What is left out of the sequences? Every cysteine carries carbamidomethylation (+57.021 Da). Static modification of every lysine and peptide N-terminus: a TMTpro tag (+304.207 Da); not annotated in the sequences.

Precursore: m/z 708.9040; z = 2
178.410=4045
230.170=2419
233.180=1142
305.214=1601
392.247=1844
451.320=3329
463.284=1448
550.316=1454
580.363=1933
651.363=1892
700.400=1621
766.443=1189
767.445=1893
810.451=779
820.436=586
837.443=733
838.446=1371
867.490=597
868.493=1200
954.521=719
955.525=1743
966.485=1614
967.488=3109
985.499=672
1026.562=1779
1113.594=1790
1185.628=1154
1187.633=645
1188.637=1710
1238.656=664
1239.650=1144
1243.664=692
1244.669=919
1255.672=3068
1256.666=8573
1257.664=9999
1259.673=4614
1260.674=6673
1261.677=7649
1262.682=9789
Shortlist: {"SASTWEK": "99%"}
PTMs: only the fixed ones
Elemental formula: C51[13C]14H103N11[15N]4O19
Theoretical neutral mass: 1415.7906 Da
Precursor error: +2.0 ppm
Intensity explained: 18%
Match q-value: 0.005
From protein: Aminopeptidase B (RNPEP, Q9H4A4)
Location: 206-212
Observed mass: 1415.793 Da
Residues the ladder does not order: none
Ion assignments: {"whole tag": 305.214, "b1": 392.247, "y1": 451.320, "b2": 463.284, "b3": 550.316, "y2": 580.363, "b4": 651.363, "y3": 766.443, "b5": 837.443, "y4": 867.490, "y5": 954.521, "b6": 966.485}

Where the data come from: Source organism: Homo sapiens. Recorded for this sample: strain: HCT116; material: cell lysate; extract: soluble fraction after 48-58 °C heat gradient; multiplexed treatments: water control, O-acetyl-ADP-ribose, ADP-ribose, nicotinamide, NAD, AMP (1 mM each). Protease: trypsin. Fragmentation was carried out by HCD, with Orbitrap Fusion Lumos as the instrument.